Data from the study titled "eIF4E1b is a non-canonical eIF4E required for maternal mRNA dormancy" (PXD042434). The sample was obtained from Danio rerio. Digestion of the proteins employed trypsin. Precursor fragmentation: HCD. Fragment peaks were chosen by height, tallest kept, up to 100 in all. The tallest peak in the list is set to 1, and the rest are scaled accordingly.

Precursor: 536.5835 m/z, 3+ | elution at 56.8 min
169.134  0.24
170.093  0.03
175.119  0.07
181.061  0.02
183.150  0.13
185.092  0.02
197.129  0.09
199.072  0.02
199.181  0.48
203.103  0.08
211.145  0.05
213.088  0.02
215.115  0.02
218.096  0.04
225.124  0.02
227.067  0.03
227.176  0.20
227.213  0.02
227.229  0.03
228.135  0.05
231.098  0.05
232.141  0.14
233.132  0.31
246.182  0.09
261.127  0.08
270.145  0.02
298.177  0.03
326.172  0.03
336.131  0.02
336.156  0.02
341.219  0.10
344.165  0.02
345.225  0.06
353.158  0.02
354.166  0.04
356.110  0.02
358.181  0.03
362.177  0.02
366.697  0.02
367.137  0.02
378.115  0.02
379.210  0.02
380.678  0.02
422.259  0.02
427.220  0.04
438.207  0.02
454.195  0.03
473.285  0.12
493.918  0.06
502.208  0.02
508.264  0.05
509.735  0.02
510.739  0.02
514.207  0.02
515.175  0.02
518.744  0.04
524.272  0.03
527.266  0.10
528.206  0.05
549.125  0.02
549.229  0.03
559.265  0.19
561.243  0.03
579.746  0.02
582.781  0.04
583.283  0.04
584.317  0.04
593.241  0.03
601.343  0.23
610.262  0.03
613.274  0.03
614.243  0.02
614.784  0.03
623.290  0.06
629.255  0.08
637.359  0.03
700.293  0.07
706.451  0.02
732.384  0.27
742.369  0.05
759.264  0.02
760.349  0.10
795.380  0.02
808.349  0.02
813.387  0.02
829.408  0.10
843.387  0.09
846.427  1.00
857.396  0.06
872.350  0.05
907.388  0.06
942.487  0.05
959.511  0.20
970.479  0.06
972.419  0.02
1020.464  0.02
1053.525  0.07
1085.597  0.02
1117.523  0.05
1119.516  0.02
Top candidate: M[+15.9949]LTEPIM[+15.9949]HDC[+45.9877]IVK
Confidence: probable, 90%
Competing matches: none
From protein: Eukaryotic translation initiation factor 4 gamma 1a isoform X1 (eif4g1a, A0A8M3B020); Protein positions: 933-945; Protein's organism: Danio rerio
Peaks accounted for:
233.132 → a_2
559.265 → y_9++
760.349 → y_6
527.266 → y_9-CH4SO++
246.182 → y_2
843.387 → y_7-CH4SO
197.129 → b_2-CH4SO
261.127 → b_2
1053.525 → y_9-CH4SO
907.388 → y_7
623.290 → y_5
1117.523 → y_9
508.264 → y_4
427.220 → b_4-CH4SO
454.195 → y_7++
637.359 → b_6-CH4SO
614.784 → y_10-H2O++
298.177 → b_3-CH4SO
524.272 → b_5-CH4SO
510.739 → y_8++
380.678 → y_6++
344.165 → b_3-H2O
362.177 → b_3
1020.464 → y_8
Likely co-fragmented peptide: ILNMQQIGR, charge 2, m/z 536.80; its peaks: y_1 175.119, b_2 227.176, y_2 232.141, b_3 341.219, y_3 345.225, y_4 473.285, y_5 601.343, y_6 732.384, y_7 846.427, y_8 959.511